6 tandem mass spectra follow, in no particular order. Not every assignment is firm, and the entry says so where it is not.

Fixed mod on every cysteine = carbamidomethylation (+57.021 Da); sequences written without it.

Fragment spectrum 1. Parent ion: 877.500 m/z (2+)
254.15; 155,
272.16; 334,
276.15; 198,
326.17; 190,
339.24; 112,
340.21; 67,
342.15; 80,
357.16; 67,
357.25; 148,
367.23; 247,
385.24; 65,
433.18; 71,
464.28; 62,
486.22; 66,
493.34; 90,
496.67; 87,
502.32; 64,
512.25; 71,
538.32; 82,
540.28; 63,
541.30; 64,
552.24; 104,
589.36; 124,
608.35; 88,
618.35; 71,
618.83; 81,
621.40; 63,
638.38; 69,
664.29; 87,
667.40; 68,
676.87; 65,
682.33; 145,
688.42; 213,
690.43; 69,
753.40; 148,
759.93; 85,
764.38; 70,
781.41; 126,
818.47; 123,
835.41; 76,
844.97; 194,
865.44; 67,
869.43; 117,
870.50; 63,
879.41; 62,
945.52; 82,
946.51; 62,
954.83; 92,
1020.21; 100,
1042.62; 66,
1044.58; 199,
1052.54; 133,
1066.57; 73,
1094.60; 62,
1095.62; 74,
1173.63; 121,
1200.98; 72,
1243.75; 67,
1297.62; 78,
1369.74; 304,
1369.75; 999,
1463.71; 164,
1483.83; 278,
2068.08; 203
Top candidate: IASLPVEVQEVSLLEK
How sure: 99%
Marked peaks:
254.15; 155 [b3-H2O],
272.16; 334 [b3],
276.15; 198 [y2],
326.17; 190 [internal PVE],
339.24; 112 [n/a],
340.21; 67 [n/a],
342.15; 80 [n/a],
357.16; 67 [n/a],
357.25; 148 [a4],
367.23; 247 [b4-H2O],
385.24; 65 [b4],
433.18; 71 [n/a],
464.28; 62 [b5-H2O],
486.22; 66 [internal EVQE],
493.34; 90 [n/a],
496.67; 87 [n/a],
502.32; 64 [y4],
512.25; 71 [n/a],
538.32; 82 [n/a],
540.28; 63 [n/a],
541.30; 64 [n/a],
552.24; 104 [n/a],
589.36; 124 [y5],
608.35; 88 [n/a],
618.35; 71 [n/a],
618.83; 81 [n/a],
621.40; 63 [n/a],
638.38; 69 [n/a],
664.29; 87 [n/a],
667.40; 68 [n/a],
676.87; 65 [y12-NH3++],
682.33; 145 [internal PVEVQE],
688.42; 213 [y6],
690.43; 69 [n/a],
753.40; 148 [n/a],
759.93; 85 [n/a],
764.38; 70 [n/a],
781.41; 126 [n/a],
818.47; 123 [n/a],
835.41; 76 [n/a],
844.97; 194 [n/a],
865.44; 67 [n/a],
869.43; 117 [n/a],
870.50; 63 [n/a],
879.41; 62 [n/a],
945.52; 82 [y8],
946.51; 62 [n/a],
954.83; 92 [n/a],
1020.21; 100 [n/a],
1042.62; 66 [n/a],
1044.58; 199 [y9],
1052.54; 133 [n/a],
1066.57; 73 [b10],
1094.60; 62 [n/a],
1095.62; 74 [n/a],
1173.63; 121 [y10],
1200.98; 72 [n/a],
1243.75; 67 [n/a],
1297.62; 78 [n/a],
1369.74; 304 [n/a],
1369.75; 999 [y12],
1463.71; 164 [n/a],
1483.83; 278 [n/a],
2068.08; 203 [n/a]

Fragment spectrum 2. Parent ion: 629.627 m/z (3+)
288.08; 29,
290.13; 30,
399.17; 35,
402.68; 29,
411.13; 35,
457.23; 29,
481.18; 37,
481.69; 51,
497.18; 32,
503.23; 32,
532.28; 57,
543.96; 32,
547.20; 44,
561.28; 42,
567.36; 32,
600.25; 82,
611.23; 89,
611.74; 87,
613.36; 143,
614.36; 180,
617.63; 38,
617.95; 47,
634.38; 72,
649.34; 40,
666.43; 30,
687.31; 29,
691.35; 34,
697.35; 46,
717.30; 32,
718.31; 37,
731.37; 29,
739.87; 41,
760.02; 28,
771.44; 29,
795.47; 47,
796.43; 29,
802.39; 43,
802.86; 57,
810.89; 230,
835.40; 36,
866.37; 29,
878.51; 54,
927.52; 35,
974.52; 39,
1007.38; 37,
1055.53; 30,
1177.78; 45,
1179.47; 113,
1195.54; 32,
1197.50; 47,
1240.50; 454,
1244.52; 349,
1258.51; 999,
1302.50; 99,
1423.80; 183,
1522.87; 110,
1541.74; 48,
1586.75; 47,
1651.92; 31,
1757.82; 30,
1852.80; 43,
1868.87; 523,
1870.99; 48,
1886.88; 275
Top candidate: EHCYSFHMEVLLGHK
How sure: 90%
Marked peaks:
288.08; 29 [n/a],
290.13; 30 [n/a],
399.17; 35 [n/a],
402.68; 29 [n/a],
411.13; 35 [n/a],
457.23; 29 [n/a],
481.18; 37 [b7++],
481.69; 51 [n/a],
497.18; 32 [n/a],
503.23; 32 [n/a],
532.28; 57 [y9++],
543.96; 32 [n/a],
547.20; 44 [n/a],
561.28; 42 [n/a],
567.36; 32 [y5],
600.25; 82 [n/a],
611.23; 89 [b9++],
611.74; 87 [n/a],
613.36; 143 [n/a],
614.36; 180 [n/a],
617.63; 38 [n/a],
617.95; 47 [n/a],
634.38; 72 [n/a],
649.34; 40 [y11++],
666.43; 30 [y6],
687.31; 29 [n/a],
691.35; 34 [n/a],
697.35; 46 [n/a],
717.30; 32 [b11++],
718.31; 37 [n/a],
731.37; 29 [n/a],
739.87; 41 [n/a],
760.02; 28 [n/a],
771.44; 29 [n/a],
795.47; 47 [y7],
796.43; 29 [n/a],
802.39; 43 [n/a],
802.86; 57 [n/a],
810.89; 230 [y13++],
835.40; 36 [n/a],
866.37; 29 [n/a],
878.51; 54 [n/a],
927.52; 35 [n/a],
974.52; 39 [n/a],
1007.38; 37 [n/a],
1055.53; 30 [n/a],
1177.78; 45 [n/a],
1179.47; 113 [n/a],
1195.54; 32 [n/a],
1197.50; 47 [n/a],
1240.50; 454 [n/a],
1244.52; 349 [n/a],
1258.51; 999 [n/a],
1302.50; 99 [b10-H2O],
1423.80; 183 [n/a],
1522.87; 110 [n/a],
1541.74; 48 [n/a],
1586.75; 47 [n/a],
1651.92; 31 [n/a],
1757.82; 30 [y14],
1852.80; 43 [n/a],
1868.87; 523 [n/a],
1870.99; 48 [n/a],
1886.88; 275 [parent]

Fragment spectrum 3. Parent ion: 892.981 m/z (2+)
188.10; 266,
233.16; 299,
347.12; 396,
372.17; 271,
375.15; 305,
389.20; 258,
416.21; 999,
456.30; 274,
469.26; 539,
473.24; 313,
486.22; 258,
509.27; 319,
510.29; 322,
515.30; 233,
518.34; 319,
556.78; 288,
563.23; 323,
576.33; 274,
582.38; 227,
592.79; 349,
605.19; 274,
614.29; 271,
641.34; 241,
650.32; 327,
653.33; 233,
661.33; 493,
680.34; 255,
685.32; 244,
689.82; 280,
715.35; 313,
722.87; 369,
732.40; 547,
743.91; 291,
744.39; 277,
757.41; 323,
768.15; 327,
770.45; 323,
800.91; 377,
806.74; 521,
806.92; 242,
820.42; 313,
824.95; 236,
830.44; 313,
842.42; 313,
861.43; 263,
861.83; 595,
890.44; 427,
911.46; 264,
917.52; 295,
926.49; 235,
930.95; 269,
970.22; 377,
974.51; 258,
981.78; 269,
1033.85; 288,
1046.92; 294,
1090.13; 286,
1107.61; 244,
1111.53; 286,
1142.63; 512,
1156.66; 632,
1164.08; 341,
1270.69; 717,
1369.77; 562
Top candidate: VTSQVQGPAFFLSYLK
How sure: 90%
Marked peaks:
188.10; 266 [n/a],
233.16; 299 [n/a],
347.12; 396 [n/a],
372.17; 271 [n/a],
375.15; 305 [n/a],
389.20; 258 [n/a],
416.21; 999 [b4],
456.30; 274 [n/a],
469.26; 539 [n/a],
473.24; 313 [n/a],
486.22; 258 [n/a],
509.27; 319 [n/a],
510.29; 322 [y4],
515.30; 233 [n/a],
518.34; 319 [n/a],
556.78; 288 [n/a],
563.23; 323 [n/a],
576.33; 274 [n/a],
582.38; 227 [n/a],
592.79; 349 [n/a],
605.19; 274 [n/a],
614.29; 271 [n/a],
641.34; 241 [n/a],
650.32; 327 [n/a],
653.33; 233 [n/a],
661.33; 493 [n/a],
680.34; 255 [n/a],
685.32; 244 [n/a],
689.82; 280 [n/a],
715.35; 313 [n/a],
722.87; 369 [n/a],
732.40; 547 [n/a],
743.91; 291 [n/a],
744.39; 277 [n/a],
757.41; 323 [n/a],
768.15; 327 [n/a],
770.45; 323 [y6],
800.91; 377 [n/a],
806.74; 521 [n/a],
806.92; 242 [n/a],
820.42; 313 [n/a],
824.95; 236 [n/a],
830.44; 313 [n/a],
842.42; 313 [n/a],
861.43; 263 [n/a],
861.83; 595 [n/a],
890.44; 427 [n/a],
911.46; 264 [n/a],
917.52; 295 [y7],
926.49; 235 [n/a],
930.95; 269 [n/a],
970.22; 377 [n/a],
974.51; 258 [n/a],
981.78; 269 [n/a],
1033.85; 288 [n/a],
1046.92; 294 [n/a],
1090.13; 286 [n/a],
1107.61; 244 [n/a],
1111.53; 286 [n/a],
1142.63; 512 [y10],
1156.66; 632 [n/a],
1164.08; 341 [n/a],
1270.69; 717 [y11],
1369.77; 562 [y12]

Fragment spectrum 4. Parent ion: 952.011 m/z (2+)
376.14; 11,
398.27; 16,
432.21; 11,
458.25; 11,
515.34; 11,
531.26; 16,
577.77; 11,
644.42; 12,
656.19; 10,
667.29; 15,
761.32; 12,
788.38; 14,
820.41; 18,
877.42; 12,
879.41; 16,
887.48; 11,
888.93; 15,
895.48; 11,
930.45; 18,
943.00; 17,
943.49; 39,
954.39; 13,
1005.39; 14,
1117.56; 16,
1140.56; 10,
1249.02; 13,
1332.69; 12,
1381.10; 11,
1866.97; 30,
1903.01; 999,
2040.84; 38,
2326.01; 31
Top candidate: KTTLQVDTLNTELAAER
How sure: 60%
Other candidates: another sequence or form (40%)
Marked peaks:
376.14; 11 [n/a],
398.27; 16 [n/a],
432.21; 11 [n/a],
458.25; 11 [n/a],
515.34; 11 [n/a],
531.26; 16 [n/a],
577.77; 11 [n/a],
644.42; 12 [n/a],
656.19; 10 [n/a],
667.29; 15 [n/a],
761.32; 12 [n/a],
788.38; 14 [n/a],
820.41; 18 [n/a],
877.42; 12 [n/a],
879.41; 16 [n/a],
887.48; 11 [b8],
888.93; 15 [n/a],
895.48; 11 [n/a],
930.45; 18 [n/a],
943.00; 17 [parent-H2O++],
943.49; 39 [parent-NH3++],
954.39; 13 [n/a],
1005.39; 14 [n/a],
1117.56; 16 [n/a],
1140.56; 10 [n/a],
1249.02; 13 [n/a],
1332.69; 12 [n/a],
1381.10; 11 [n/a],
1866.97; 30 [n/a],
1903.01; 999 [parent],
2040.84; 38 [n/a],
2326.01; 31 [n/a]

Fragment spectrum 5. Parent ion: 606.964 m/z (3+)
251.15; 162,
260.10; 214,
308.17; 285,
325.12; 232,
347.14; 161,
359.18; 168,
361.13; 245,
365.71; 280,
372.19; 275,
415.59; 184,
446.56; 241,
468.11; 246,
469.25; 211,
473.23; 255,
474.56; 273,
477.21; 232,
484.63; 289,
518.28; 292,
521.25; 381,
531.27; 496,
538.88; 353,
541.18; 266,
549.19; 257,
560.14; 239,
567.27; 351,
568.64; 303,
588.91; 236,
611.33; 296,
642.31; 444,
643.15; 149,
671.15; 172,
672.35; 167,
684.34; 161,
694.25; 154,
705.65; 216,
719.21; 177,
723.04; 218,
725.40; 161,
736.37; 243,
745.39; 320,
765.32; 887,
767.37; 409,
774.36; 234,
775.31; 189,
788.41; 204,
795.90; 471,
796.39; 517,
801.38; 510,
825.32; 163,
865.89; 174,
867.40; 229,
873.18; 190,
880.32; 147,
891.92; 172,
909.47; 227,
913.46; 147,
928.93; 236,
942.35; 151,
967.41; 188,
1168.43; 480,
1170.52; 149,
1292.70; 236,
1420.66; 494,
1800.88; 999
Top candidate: EVGIHLNYKEDSCVR
How sure: 99%
Marked peaks:
251.15; 162 [n/a],
260.10; 214 [n/a],
308.17; 285 [n/a],
325.12; 232 [n/a],
347.14; 161 [n/a],
359.18; 168 [n/a],
361.13; 245 [n/a],
365.71; 280 [n/a],
372.19; 275 [n/a],
415.59; 184 [n/a],
446.56; 241 [n/a],
468.11; 246 [n/a],
469.25; 211 [n/a],
473.23; 255 [n/a],
474.56; 273 [n/a],
477.21; 232 [n/a],
484.63; 289 [n/a],
518.28; 292 [b5-H2O],
521.25; 381 [y4],
531.27; 496 [n/a],
538.88; 353 [n/a],
541.18; 266 [n/a],
549.19; 257 [n/a],
560.14; 239 [n/a],
567.27; 351 [n/a],
568.64; 303 [n/a],
588.91; 236 [n/a],
611.33; 296 [n/a],
642.31; 444 [y10++],
643.15; 149 [n/a],
671.15; 172 [n/a],
672.35; 167 [n/a],
684.34; 161 [b12-H2O++],
694.25; 154 [n/a],
705.65; 216 [n/a],
719.21; 177 [n/a],
723.04; 218 [n/a],
725.40; 161 [n/a],
736.37; 243 [n/a],
745.39; 320 [b7-H2O],
765.32; 887 [y6],
767.37; 409 [y12++],
774.36; 234 [n/a],
775.31; 189 [n/a],
788.41; 204 [n/a],
795.90; 471 [y13++],
796.39; 517 [n/a],
801.38; 510 [n/a],
825.32; 163 [n/a],
865.89; 174 [n/a],
867.40; 229 [n/a],
873.18; 190 [n/a],
880.32; 147 [n/a],
891.92; 172 [n/a],
909.47; 227 [n/a],
913.46; 147 [n/a],
928.93; 236 [n/a],
942.35; 151 [n/a],
967.41; 188 [n/a],
1168.43; 480 [n/a],
1170.52; 149 [y9],
1292.70; 236 [n/a],
1420.66; 494 [y11],
1800.88; 999 [n/a]

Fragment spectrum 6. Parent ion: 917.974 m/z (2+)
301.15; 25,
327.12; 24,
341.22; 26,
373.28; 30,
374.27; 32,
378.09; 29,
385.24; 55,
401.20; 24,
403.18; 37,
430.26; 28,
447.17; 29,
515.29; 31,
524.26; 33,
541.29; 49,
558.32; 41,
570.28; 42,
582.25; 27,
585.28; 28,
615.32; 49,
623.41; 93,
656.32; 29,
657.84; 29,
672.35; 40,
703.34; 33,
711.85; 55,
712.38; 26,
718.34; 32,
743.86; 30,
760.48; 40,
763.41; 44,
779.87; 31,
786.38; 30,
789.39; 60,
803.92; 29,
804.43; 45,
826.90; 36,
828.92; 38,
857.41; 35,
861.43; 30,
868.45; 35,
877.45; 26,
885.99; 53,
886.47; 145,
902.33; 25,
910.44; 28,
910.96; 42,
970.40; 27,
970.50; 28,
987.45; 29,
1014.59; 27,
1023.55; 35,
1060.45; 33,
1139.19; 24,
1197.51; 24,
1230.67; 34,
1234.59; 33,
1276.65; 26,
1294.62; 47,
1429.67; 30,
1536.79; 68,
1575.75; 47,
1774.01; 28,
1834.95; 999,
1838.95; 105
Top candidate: LDALQDTGM[Oxidation]NHHLLLK
How sure: 99%
Marked peaks:
301.15; 25 [n/a],
327.12; 24 [n/a],
341.22; 26 [n/a],
373.28; 30 [y3],
374.27; 32 [n/a],
378.09; 29 [n/a],
385.24; 55 [n/a],
401.20; 24 [n/a],
403.18; 37 [n/a],
430.26; 28 [n/a],
447.17; 29 [n/a],
515.29; 31 [n/a],
524.26; 33 [b5-NH3],
541.29; 49 [b5],
558.32; 41 [n/a],
570.28; 42 [n/a],
582.25; 27 [n/a],
585.28; 28 [n/a],
615.32; 49 [n/a],
623.41; 93 [y5],
656.32; 29 [b6],
657.84; 29 [n/a],
672.35; 40 [n/a],
703.34; 33 [y12-NH3++],
711.85; 55 [y12++],
712.38; 26 [n/a],
718.34; 32 [n/a],
743.86; 30 [n/a],
760.48; 40 [y6],
763.41; 44 [n/a],
779.87; 31 [b14-NH3++],
786.38; 30 [n/a],
789.39; 60 [n/a],
803.92; 29 [y14++],
804.43; 45 [n/a],
826.90; 36 [n/a],
828.92; 38 [n/a],
857.41; 35 [n/a],
861.43; 30 [y15++],
868.45; 35 [n/a],
877.45; 26 [n/a],
885.99; 53 [n/a],
886.47; 145 [n/a],
902.33; 25 [n/a],
910.44; 28 [n/a],
910.96; 42 [n/a],
970.40; 27 [n/a],
970.50; 28 [n/a],
987.45; 29 [n/a],
1014.59; 27 [n/a],
1023.55; 35 [n/a],
1060.45; 33 [n/a],
1139.19; 24 [n/a],
1197.51; 24 [n/a],
1230.67; 34 [n/a],
1234.59; 33 [n/a],
1276.65; 26 [y11-H2O],
1294.62; 47 [y11],
1429.67; 30 [n/a],
1536.79; 68 [n/a],
1575.75; 47 [b14],
1774.01; 28 [n/a],
1834.95; 999 [parent],
1838.95; 105 [n/a]

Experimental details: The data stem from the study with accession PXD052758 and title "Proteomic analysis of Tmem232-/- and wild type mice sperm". Organism(s): Mus musculus. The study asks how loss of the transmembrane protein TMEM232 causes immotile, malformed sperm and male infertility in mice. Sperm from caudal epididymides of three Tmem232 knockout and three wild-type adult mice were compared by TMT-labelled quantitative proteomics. The protease here was trypsin. Mass spectrometer used: timsTOF Pro. These are deconvoluted peaks, so an ion of higher charge, the precursor included, can appear at its 1+ m/z.